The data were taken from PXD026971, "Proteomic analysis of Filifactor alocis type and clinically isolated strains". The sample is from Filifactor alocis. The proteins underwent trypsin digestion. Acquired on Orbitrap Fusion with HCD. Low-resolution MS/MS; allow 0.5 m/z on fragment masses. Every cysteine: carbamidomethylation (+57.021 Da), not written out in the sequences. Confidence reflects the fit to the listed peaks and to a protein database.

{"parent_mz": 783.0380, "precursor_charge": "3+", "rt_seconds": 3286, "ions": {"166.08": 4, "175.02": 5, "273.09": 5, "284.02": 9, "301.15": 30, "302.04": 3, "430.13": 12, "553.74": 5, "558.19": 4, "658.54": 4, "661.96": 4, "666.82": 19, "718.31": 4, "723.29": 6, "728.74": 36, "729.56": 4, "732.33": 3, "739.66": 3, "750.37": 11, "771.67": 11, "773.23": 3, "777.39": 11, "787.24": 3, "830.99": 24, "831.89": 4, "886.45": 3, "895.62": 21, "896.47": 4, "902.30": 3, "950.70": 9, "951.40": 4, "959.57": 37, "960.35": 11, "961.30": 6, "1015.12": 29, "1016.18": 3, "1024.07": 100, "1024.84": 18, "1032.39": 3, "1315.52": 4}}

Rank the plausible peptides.
YHEQESQIPEEQFRELER
Confidence: 99%

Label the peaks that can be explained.
  175.02 y1 +R
  553.74 y8 2+
  666.82 y10 2+ +PE
  723.29 y11 2+ +I
  787.24 y12 2+ +Q
  830.99 y13 2+ +S
  895.62 y14 2+ +E
  959.57 y15 2+ +Q
  1024.07 y16 2+ +E
  728.74 y17 3+ +H
  301.15 b2 +YH
  430.13 b3 +E
  558.19 b4 +Q
  902.30 b7 +ESQ
  1315.52 y10-NH3
  886.45 y14-H2O 2+
  950.70 y15-H2O 2+
  273.09 a2
  284.02 b2-NH3 or y6 3+
  1015.12 y16-H2O 2+ or b8
  777.39 p-H2O 3+

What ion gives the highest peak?
That peak, m/z 1024.07, is y16 2+: the last 16 residues (EQESQIPEEQFRELER), charge 2+.